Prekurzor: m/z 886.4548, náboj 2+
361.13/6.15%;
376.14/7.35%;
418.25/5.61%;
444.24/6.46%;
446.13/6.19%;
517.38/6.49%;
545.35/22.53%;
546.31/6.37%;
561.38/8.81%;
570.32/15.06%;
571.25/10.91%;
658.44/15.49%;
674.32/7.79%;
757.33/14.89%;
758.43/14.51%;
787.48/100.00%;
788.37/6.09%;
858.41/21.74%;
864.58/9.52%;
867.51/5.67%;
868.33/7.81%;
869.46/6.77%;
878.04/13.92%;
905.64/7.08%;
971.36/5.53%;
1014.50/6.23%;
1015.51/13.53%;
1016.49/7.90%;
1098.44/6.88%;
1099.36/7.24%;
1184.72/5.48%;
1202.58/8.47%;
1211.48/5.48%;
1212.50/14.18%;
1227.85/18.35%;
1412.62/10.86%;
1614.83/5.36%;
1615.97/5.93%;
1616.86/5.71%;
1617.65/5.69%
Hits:
- [TMT6plex]-MTVLQNYFEQNR (confidence 0.90)
Modifications: a TMT 6/10/11-plex tag on the N-terminus; Matched intensity: 9%; Backbone bonds with an ion: 3 of 11; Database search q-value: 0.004; Protein: V-type proton ATPase subunit G 1 (Atp6v1g1, Q9CR51); Residues: 81-92; Taxon: Mus musculus; Measured neutral mass: 1770.895 Da
Fragment ions: 1098.44 -> y8, 1211.48 -> y9 +L, 361.13 -> b1 +[TMT6plex]-M, 561.38 -> b3 +TV, 674.32 -> b4 +L, 444.24 -> b2-H2O

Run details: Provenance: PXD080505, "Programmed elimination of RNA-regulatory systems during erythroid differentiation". The study's record names Homo sapiens and Mus musculus. Conditions of this sample: material: sorted blood reticulocytes; method: TMT multiplexed, SPS-MS3 with FAIMS; fraction: BPRP fraction 05. Proteins were cut into peptides with trypsin. Fragmented by CID. The fragment scans are low resolution (about ±0.5 m/z).